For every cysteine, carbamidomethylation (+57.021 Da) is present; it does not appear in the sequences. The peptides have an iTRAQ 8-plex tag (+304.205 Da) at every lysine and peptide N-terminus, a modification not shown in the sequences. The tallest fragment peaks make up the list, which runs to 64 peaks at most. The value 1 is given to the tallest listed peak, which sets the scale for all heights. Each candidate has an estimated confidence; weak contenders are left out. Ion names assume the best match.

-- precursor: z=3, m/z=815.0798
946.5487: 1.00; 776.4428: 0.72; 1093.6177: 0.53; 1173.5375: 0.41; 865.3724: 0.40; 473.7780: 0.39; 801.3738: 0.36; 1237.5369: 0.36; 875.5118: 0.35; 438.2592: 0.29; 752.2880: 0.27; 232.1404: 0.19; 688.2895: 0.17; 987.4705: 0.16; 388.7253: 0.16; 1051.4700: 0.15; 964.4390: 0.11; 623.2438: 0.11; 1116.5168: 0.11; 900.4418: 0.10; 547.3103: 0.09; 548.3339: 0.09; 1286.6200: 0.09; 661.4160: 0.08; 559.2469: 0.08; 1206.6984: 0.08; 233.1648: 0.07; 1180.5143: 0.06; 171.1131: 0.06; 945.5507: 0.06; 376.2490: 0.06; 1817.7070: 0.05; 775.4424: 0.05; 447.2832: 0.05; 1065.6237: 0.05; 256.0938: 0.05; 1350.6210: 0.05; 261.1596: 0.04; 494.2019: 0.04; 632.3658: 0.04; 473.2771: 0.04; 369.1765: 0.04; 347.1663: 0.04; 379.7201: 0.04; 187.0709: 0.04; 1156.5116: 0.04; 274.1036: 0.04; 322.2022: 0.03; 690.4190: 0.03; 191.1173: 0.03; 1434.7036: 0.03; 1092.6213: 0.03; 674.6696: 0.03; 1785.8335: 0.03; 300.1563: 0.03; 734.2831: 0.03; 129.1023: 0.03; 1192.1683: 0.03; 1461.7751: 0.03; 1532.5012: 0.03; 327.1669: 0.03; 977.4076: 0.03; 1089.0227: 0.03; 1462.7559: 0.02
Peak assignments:
- 232.1404: y2 +GR
- 347.1663: y3 +D
- 494.2019: y4 +M[Oxidation]
- 623.2438: y5 +E
- 752.2880: y6 +E
- 865.3724: y7 +I
- 964.4390: y8 +V
- 1051.4700: y9 +S
- 1180.5143: y10 +E
- 1237.5369: y11 +G
- 1350.6210: y12 +L
- 376.2490: b1 +A
- 447.2832: b2 +A
- 548.3339: b3 +T
- 661.4160: b4 +L
- 776.4428: b5 +D
- 875.5118: b6 +V
- 946.5487: b7 +A
- 1093.6177: b8 +F
- 1206.6984: b9 +L
- 559.2469: y5-CH4SO
- 688.2895: y6-CH4SO
- 734.2831: y6-H2O
- 801.3738: y7-CH4SO
- 900.4418: y8-CH4SO
- 987.4705: y9-CH4SO
- 1116.5168: y10-CH4SO
- 1173.5375: y11-CH4SO
- 1286.6200: y12-CH4SO
- 1461.7751: b12-H2O
- 1065.6237: a8
- 171.1131: internal-VA
- 187.0709: internal-GE
- 233.1648: internal-FL-CO
- 256.0938: internal-GES-H2O
- 261.1596: internal-FL
- 274.1036: internal-GES
- 300.1563: internal-LGE
- 1462.7559: b12-H2O 13C
Rank 1: AATLDVAFLGESVIEEM[Oxidation]DGR 99%
Modifications: oxidation on M17
Chemical formula: C98[13C]7H171N26[15N]O37S
Bond coverage: 18 of 19
Neutral mass: 2442.218 Da

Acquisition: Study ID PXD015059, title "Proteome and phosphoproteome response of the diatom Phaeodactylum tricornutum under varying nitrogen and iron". Species sampled: Phaeodactylum tricornutum. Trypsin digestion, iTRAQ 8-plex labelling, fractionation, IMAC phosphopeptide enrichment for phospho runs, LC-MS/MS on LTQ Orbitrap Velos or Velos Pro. The sample: material: cells; fraction: fraction 2. Spectra from LTQ Orbitrap Velos.